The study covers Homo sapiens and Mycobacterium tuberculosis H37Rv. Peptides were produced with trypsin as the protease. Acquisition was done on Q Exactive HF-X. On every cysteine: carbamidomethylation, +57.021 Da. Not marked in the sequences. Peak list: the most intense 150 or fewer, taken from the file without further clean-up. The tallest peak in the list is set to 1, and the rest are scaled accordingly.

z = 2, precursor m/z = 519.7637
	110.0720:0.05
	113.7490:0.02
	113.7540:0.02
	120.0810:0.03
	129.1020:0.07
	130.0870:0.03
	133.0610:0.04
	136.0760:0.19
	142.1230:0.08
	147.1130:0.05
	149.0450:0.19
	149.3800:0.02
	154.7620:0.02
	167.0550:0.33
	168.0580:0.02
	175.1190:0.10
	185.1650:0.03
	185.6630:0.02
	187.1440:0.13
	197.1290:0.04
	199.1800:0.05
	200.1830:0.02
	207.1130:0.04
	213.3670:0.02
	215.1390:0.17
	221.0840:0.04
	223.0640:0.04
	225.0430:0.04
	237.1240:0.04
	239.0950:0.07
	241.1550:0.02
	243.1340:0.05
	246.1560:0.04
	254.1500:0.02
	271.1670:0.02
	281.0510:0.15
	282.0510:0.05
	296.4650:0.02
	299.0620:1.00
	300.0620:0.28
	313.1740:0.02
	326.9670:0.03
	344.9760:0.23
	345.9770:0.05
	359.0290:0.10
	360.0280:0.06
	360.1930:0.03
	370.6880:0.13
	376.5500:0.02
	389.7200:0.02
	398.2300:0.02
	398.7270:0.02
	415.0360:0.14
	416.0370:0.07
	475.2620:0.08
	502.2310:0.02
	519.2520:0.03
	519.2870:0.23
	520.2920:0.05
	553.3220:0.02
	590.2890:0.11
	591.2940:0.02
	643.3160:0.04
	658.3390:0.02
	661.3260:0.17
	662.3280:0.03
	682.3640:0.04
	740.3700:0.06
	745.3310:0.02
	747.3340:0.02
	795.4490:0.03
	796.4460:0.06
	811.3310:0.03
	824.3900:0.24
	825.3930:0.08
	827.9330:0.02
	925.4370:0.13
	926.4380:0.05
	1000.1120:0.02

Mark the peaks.
175.1190  y1
246.1560  y2
475.2620  y4
590.2890  y5
661.3260  y6
824.3900  y7
925.4370  y8
215.1390  b2
643.3160  y6-H2O
197.1290  b2-H2O
360.1930  b3-H2O
187.1440  a2
136.0760  immonium Y
591.2940  y5 M+1
662.3280  y6 M+1
825.3930  y7 M+1
926.4380  y8 M+1

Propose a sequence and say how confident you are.
ITYADTQAR
Confidence in the match: secure, 99%

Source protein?
Nitrate reductase alpha subunit (narG, P9WJQ3, Mycobacterium tuberculosis), residues 992 to 1000.

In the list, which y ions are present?
y1, y2, y4, y5, y6, y7 and y8.

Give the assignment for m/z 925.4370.
At m/z 925.4370: y8, corresponding to the last 8 residues (TYADTQAR), charge 1+.

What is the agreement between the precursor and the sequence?
m/z (calc) = 519.7644; error = -1.3 ppm.